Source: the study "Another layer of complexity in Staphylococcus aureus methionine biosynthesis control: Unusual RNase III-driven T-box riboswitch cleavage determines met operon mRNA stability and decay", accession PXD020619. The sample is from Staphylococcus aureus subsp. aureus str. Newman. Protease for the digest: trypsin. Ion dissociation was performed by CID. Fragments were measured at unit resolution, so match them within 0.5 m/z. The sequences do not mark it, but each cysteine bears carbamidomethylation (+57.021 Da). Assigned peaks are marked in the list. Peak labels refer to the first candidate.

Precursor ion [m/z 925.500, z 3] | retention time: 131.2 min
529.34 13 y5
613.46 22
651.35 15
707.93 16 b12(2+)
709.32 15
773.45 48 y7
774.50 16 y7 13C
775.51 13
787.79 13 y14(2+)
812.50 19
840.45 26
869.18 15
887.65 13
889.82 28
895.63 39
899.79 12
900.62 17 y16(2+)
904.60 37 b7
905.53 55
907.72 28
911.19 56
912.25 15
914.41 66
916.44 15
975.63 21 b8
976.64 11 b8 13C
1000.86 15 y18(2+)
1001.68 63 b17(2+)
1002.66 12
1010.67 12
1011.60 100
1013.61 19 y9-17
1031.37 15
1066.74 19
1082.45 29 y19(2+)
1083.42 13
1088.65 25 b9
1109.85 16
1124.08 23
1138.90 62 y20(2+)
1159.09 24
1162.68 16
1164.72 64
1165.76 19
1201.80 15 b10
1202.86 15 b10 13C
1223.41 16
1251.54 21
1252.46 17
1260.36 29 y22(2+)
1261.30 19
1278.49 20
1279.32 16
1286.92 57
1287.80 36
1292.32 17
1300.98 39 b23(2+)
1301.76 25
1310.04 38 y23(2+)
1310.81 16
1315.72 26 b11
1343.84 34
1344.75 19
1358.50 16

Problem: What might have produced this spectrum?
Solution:
  RVNELYEALLNVGCITRPFPTGVR [near certain, 99%]

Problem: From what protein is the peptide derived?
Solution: Histidinol-phosphate aminotransferase (hisC, A6QF32), residues 307 to 330.